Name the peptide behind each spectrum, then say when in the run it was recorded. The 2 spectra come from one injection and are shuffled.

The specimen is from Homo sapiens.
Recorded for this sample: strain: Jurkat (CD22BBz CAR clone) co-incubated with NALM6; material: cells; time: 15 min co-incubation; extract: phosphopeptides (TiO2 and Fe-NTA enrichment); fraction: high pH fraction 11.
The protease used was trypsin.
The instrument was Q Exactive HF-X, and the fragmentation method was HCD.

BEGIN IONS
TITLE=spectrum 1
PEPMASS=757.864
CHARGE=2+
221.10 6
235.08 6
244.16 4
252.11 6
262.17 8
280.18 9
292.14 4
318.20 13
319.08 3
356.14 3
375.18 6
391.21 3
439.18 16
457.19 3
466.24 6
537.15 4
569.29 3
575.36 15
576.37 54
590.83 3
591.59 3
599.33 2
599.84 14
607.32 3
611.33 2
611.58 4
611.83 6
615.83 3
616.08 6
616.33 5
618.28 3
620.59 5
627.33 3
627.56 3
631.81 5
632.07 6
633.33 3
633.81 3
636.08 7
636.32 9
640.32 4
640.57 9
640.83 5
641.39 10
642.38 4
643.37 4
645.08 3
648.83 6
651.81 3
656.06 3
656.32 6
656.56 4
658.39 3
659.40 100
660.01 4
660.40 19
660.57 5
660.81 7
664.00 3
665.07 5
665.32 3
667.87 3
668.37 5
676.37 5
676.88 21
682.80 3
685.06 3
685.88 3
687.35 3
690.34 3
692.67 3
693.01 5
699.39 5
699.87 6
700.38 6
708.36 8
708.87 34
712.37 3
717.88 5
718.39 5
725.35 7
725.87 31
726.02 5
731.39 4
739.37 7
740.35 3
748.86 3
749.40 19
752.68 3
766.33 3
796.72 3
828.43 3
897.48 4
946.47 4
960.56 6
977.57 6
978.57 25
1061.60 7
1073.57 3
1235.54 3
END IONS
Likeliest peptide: AM[+15.9949]HT[+79.9663]PK[+4.0251]PSVGEEK[+4.0251]
Assignment confidence: near certain
Peaks accounted for:
m/z 262.17: y2-H2O
m/z 280.18: y2
m/z 292.14: b3-CH4SO
m/z 356.14: b3
m/z 391.21: y3-H2O
m/z 439.18: b4-H3PO4
m/z 466.24: y4
m/z 537.15: b4
m/z 599.84: y11-H3PO4^2
m/z 618.28: b11^2
m/z 633.81: b12-H3PO4^2
m/z 648.83: y11^2
m/z 682.80: b12^2
m/z 708.87: precursor-H3PO4^2
m/z 725.87: precursor-CH4SO^2
m/z 731.39: y7-H2O
m/z 748.86: precursor-H2O^2
m/z 749.40: y7
m/z 766.33: b6
m/z 960.56: y9-H2O
m/z 978.57: y9
m/z 1061.60: y10-H3PO4
m/z 1235.54: b11
Retention time: 26.2 min

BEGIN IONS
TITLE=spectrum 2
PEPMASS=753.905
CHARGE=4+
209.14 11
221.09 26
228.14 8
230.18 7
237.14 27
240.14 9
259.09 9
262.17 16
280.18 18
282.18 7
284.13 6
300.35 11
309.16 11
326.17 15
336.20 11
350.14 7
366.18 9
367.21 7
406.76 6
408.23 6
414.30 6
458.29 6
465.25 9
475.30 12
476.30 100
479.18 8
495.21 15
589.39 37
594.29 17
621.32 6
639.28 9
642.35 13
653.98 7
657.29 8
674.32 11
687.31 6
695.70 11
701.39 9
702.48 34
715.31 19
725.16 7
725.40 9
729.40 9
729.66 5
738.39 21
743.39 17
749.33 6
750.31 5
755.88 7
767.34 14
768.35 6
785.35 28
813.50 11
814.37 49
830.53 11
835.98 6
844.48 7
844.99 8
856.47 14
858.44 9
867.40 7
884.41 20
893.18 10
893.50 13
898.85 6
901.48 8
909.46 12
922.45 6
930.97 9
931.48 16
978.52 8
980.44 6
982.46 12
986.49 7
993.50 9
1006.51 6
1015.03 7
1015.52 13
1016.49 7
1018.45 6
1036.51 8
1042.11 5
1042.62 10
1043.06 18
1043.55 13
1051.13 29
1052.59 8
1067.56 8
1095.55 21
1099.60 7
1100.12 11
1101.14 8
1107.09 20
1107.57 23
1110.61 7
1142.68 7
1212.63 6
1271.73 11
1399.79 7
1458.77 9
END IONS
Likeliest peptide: GYEEVHVPALK[+4.0251]PK[+4.0251]PFGS[+79.9663]EEQLLPVEK[+4.0251]
Assignment confidence: near certain
Peaks accounted for:
m/z 209.14: int(VH-CO)
m/z 221.09: b2
m/z 230.18: int(K[+4.0251]P)
m/z 237.14: int(VH)
m/z 259.09: int(EE)
m/z 262.17: y2-H2O
m/z 280.18: y2
m/z 282.18: int(PAL)
m/z 326.17: int(PVE)
m/z 336.20: int(VHV)
m/z 350.14: b3
m/z 366.18: int(EVH)
m/z 406.76: y7-H2O^2
m/z 414.30: int(PALK[+4.0251])
m/z 458.29: y4-H2O
m/z 465.25: int(EVHV)
m/z 476.30: y4
m/z 479.18: b4
m/z 589.39: y5
m/z 687.31: a6
m/z 702.48: y6
m/z 715.31: b6
m/z 813.50: y7-NH3
m/z 814.37: b7
m/z 830.53: y7
m/z 844.48: y15-H3PO4^2
m/z 844.99: y15-H3PO4^2 isotope
m/z 982.46: b9
m/z 1043.06: b19-H3PO4^2
m/z 1051.13: y19-H3PO4^2
m/z 1067.56: a10
m/z 1095.55: b10
m/z 1100.12: y19^2
m/z 1107.09: b20-H3PO4^2
m/z 1458.77: y13-H3PO4
Retention time: 94.7 min